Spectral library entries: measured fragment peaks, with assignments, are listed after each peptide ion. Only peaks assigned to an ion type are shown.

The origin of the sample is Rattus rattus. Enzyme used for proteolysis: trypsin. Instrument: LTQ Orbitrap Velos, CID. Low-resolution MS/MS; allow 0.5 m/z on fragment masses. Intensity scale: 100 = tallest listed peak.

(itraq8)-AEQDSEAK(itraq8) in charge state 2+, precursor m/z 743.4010
376.39(92) b1
377.42(12) b1 iso1
451.46(54) y1
505.35(80) b2
506.21(14) b2 iso1
522.46(57) y2
633.52(43) b3
651.49(24) y3
748.61(100) b4
749.62(37) b4 iso1
818.49(11) b5-NH3
853.63(48) y5
964.65(56) b6
965.75(26) b6 iso1
981.70(12) y6
1035.59(41) b7
1110.75(36) y7
1111.71(12) y7 iso1
Assignment confidence: high, 99%

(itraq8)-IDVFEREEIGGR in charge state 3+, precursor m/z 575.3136
175.16(19) y1
232.19(10) y2
272.37(9) y3-NH3
289.35(11) y3
384.43(5) y4-H2O
385.47(9) y4-NH3
402.34(40) y4
403.40(7) y4 iso1
418.52(20) b1
514.42(7) y5-NH3
533.38(100) b2
534.41(28) b2 iso1
604.65(9) a3
632.54(15) b3
660.47(10) y6
775.67(5) b11^2
Assignment confidence: high, 99%

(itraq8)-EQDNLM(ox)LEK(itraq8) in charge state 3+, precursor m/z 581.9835
396.36(2) b4^2
434.35(14) b1
451.47(100) y1
452.48(24) y1 iso1
677.41(5) b3
693.49(39) y3
694.55(15) y3 iso1
791.53(13) b4
822.56(4) y4-H2O
840.48(12) y4
841.59(5) y4 iso1
904.61(18) b5
905.68(7) b5 iso1
1051.64(10) b6
1052.65(8) b6 iso1
Assignment confidence: high, 99%

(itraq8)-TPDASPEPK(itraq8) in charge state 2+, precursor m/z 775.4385
406.32(31) b1
433.34(6) y1-H2O
451.34(10) y1
530.41(6) y2-H2O
548.34(96) y2
549.40(10) y2 iso1
600.45(14) b3-H2O
618.34(30) b3
671.29(6) b4-H2O
689.49(11) b4
748.54(7) a5
861.60(11) y5
932.59(27) y6
933.64(8) y6 iso1
984.57(17) b7-H2O
1002.53(32) b7
1003.51(13) b7 iso1
1126.73(7) y8-H2O
1144.64(100) y8
1145.65(22) y8 iso1
Assignment confidence: fairly high, 95%

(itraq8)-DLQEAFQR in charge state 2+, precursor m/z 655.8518
286.21(3) y2-NH3
420.34(93) b1
421.31(9) b1 iso1
450.35(6) y3
504.38(5) y4-NH3
521.31(47) y4
522.32(10) y4 iso1
533.38(14) b2
632.40(6) y5-H2O
661.46(14) b3
760.54(4) y6-H2O
762.53(10) a4
778.49(23) y6
779.47(8) y6 iso1
790.51(34) b4
791.55(10) b4 iso1
843.63(4) b5-H2O
861.57(19) b5
862.54(5) b5 iso1
874.60(4) y7-NH3
891.58(100) y7
892.57(37) y7 iso1
1136.59(7) b7
1137.63(6) b7 iso1
Assignment confidence: high, 99%